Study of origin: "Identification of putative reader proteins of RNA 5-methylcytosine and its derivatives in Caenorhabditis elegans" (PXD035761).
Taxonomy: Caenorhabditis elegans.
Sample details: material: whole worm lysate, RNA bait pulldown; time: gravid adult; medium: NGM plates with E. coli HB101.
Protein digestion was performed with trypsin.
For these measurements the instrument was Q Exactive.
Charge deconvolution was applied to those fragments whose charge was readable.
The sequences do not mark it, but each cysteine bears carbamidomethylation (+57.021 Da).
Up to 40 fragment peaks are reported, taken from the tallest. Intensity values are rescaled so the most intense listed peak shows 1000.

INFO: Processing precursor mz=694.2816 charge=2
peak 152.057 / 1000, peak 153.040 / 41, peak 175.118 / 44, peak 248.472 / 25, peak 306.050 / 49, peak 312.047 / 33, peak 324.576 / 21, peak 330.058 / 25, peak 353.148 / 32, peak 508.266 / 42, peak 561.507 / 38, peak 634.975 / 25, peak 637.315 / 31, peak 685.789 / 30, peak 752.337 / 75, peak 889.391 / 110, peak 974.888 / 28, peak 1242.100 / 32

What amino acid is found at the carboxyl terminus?
R, that is, arginine.

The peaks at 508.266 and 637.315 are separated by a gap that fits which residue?
The interval measures 129.049 and matches glutamate (E), residue mass 129.043.

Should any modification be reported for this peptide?
Yes, record cyclisation to pyroglutamate on the N-terminus.

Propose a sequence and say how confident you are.
(pyro)-QEEEHDEWFR
Estimated confidence: 99%

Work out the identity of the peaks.
175.12 (y(1)) | 508.27 (y(3)) | 637.32 (y(4)) | 752.34 (y(5)) | 889.39 (y(6))

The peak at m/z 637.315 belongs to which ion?
At m/z 637.315: y(4), corresponding to the last 4 residues (EWFR), charge 1+.

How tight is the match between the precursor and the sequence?
m/z calculated: 694.2811. Resulting error: +0.7 ppm.

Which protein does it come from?
Twitchin (unc-22, Q23551), residues 5860 to 5869.